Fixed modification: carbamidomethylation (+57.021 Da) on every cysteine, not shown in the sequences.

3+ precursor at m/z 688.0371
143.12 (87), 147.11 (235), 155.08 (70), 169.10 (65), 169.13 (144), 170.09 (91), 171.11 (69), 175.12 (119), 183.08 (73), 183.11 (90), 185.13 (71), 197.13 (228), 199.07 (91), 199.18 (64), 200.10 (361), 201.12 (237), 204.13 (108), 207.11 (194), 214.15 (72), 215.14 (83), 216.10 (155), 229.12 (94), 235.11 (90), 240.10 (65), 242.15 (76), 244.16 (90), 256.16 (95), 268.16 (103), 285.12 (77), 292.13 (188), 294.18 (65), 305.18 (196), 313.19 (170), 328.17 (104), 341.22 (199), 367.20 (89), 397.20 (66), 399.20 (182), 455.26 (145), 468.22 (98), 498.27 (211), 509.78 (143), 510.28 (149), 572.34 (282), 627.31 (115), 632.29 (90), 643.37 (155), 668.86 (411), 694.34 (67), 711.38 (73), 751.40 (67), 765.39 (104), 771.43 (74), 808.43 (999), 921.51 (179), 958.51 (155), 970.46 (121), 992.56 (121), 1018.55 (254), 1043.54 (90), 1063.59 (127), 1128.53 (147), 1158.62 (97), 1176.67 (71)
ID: EVPVMAVPPVGSQQAPAVTGK
Assignment confidence: 99%
Chemical formula: C91H152N24O28S
Theoretical neutral mass: 2061.0929 Da
Error: -1.6 ppm
Matched intensity: 32%
Backbone bonds with an ion: 10 of 20
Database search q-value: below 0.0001
Order not fixed by the main ion series: E1-V2, P3-A6, P8-V10, G11-Q13, P16-V18
Ion assignments:
143.12 87 none
147.11 235 y1
155.08 70 none
169.10 65 none
169.13 144 none
170.09 91 none
171.11 69 none
175.12 119 none
183.08 73 none
183.11 90 none
185.13 71 none
197.13 228 none
199.07 91 none
199.18 64 none
200.10 361 none
201.12 237 a2
204.13 108 y2
207.11 194 none
214.15 72 none
215.14 83 none
216.10 155 none
229.12 94 b2
235.11 90 none
240.10 65 none
242.15 76 none
244.16 90 none
256.16 95 none
268.16 103 internal AVP
285.12 77 none
292.13 188 none
294.18 65 internal VPP
305.18 196 y3
313.19 170 y7-H2O²⁺
328.17 104 internal PVM
341.22 199 none
367.20 89 none
397.20 66 none
399.20 182 internal PVMA
455.26 145 none
468.22 98 none
498.27 211 internal PVMAV
509.78 143 none
510.28 149 none
572.34 282 y6
627.31 115 b6
632.29 90 none
643.37 155 y7
668.86 411 y14²⁺
694.34 67 none
711.38 73 none
751.40 67 none
765.39 104 none
771.43 74 y8
808.43 999 none
921.51 179 none
958.51 155 y20-NH3²⁺
970.46 121 none
992.56 121 none
1018.55 254 none
1043.54 90 y11
1063.59 127 none
1128.53 147 none
1158.62 97 none
1176.67 71 none

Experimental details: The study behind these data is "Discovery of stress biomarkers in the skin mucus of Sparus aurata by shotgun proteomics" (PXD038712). The sample was sourced from Sparus aurata. Recorded for this sample: material: skin mucus; treatment: hypoxia. Proteins were cut into peptides with trypsin. Instrument | Q Exactive.